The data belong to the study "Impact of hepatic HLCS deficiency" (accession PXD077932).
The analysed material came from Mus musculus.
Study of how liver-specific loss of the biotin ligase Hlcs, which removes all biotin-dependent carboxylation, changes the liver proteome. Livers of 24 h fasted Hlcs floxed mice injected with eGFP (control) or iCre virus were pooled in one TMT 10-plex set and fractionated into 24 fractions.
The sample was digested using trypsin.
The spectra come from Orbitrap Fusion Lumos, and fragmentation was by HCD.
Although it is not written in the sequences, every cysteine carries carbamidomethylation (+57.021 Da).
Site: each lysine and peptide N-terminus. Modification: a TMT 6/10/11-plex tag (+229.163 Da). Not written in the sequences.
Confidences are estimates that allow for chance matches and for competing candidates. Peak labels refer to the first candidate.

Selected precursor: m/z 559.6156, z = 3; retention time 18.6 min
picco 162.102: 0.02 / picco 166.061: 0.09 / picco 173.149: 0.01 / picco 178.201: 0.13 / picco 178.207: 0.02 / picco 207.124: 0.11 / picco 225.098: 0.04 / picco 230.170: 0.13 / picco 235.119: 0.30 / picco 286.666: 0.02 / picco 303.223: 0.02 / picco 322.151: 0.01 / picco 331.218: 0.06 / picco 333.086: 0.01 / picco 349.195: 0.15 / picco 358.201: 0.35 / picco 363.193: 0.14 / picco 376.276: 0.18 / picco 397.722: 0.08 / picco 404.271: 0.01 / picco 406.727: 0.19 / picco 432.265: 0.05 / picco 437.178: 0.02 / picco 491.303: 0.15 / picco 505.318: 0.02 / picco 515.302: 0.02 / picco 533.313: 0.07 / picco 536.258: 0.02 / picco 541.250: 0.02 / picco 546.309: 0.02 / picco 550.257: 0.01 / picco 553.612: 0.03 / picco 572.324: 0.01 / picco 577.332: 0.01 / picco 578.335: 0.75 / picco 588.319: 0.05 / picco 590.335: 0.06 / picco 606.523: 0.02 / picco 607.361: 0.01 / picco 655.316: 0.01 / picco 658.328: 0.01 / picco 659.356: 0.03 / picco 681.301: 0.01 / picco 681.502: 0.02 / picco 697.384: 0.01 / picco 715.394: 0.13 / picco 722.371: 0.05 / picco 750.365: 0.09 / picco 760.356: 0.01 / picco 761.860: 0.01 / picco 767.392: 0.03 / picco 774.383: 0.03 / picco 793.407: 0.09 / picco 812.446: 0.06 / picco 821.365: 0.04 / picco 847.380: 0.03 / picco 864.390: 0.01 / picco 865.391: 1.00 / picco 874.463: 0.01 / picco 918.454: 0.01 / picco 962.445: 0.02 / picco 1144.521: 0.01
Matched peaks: 207.124 -> internal PH-CO; 225.098 -> internal HS; 230.170 -> cleaved tag; 235.119 -> internal PH; 303.223 -> a1; 322.151 -> internal PHS; 331.218 -> b1; 333.086 -> internal GCD; 349.195 -> y4-H2O++; 358.201 -> y4++; 376.276 -> y1; 397.722 -> y5-H2O++; 404.271 -> a2; 406.727 -> y5++; 432.265 -> b2; 437.178 -> internal DPHS; 491.303 -> y2; 505.318 -> a3; 515.302 -> b3-H2O; 533.313 -> b3; 541.250 -> b8-H2O++; 550.257 -> b8++; 553.612 -> parent-H2O+++; 572.324 -> b4-H2O; 578.335 -> y3; 590.335 -> b4; 697.384 -> y4-H2O; 715.394 -> y4; 722.371 -> a5; 750.365 -> b5; 812.446 -> y5; 847.380 -> b6-H2O; 865.391 -> b6; 962.445 -> b7; 1144.521 -> y8
Match: TTTGCDPHSDK
Estimated confidence: very strong
PTMs: only the fixed ones
Precursor mass error: +0.5 ppm
Cleavages seen: 10 of 10
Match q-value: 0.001
Source protein: Sphingomyelin phosphodiesterase 2 (Smpd2, O70572)
Species: Mus musculus
Order not shown by the fragments: none